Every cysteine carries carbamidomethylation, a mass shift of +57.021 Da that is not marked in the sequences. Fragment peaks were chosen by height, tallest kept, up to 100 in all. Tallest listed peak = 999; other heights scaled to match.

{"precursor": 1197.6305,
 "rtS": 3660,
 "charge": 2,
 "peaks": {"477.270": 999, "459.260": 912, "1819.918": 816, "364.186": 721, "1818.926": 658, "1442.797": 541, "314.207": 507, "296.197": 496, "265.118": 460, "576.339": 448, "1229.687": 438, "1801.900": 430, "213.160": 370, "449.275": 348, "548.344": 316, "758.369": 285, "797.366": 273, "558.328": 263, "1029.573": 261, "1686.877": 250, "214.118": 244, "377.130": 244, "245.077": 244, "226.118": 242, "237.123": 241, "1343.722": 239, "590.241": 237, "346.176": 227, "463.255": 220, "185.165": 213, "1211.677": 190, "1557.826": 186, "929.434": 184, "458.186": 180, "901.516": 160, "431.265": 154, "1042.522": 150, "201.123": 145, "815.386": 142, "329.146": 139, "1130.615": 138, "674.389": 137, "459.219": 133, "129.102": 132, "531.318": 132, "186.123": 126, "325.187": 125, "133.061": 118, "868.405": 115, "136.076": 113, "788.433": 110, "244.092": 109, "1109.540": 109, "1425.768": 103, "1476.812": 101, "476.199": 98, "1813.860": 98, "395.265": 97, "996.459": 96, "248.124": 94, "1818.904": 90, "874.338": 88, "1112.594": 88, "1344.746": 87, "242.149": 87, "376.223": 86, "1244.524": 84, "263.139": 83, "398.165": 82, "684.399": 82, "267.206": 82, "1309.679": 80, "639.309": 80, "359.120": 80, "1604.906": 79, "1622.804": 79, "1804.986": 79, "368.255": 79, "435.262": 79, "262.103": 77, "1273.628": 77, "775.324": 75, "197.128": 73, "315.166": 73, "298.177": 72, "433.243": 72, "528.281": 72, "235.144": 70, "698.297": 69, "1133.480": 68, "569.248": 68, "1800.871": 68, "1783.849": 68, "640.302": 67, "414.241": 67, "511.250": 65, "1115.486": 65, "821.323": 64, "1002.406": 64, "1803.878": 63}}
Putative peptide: LVTYVPVTTFKNLQTVNVDEN
Reliability: near certain
Mods: none
Elemental formula: C108H172N26O35
Precursor mass error: -0.6 ppm
Precursor neutral mass: 2393.246 Da
Assignments: 133.061 y1, 262.103 y2, 377.130 y3, 476.199 y4, 590.241 y5, 1273.628 y11, 1622.804 y14, 1818.926 y16, 213.160 b2, 314.207 b3, 477.270 b4, 576.339 b5, 1604.906 b14, 244.092 y2-H2O, 245.077 y2-NH3, 359.120 y3-H2O, 458.186 y4-H2O, 1801.900 y16-NH3, 296.197 b3-H2O, 459.260 b4-H2O, 558.328 b5-H2O, 185.165 a2, 449.275 a4, 548.344 a5, 298.177 internal PVT, 315.166 internal TVN, 329.146 internal NVD, 346.176 internal VTY-H2O, 364.186 internal VTY, 463.255 internal VTYV, 674.389 internal PVTTFK, 136.076 immonium Y, 1819.918 y16 iso1

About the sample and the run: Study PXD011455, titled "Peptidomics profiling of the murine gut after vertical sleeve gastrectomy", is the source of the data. The sample comes from Mus musculus. Sample details: extract: 80% acetonitrile supernatant, HLB solid phase extraction, reduced and alkylated peptides. These peptides were analyzed without prior protease digestion. Instrument of acquisition: Q Exactive.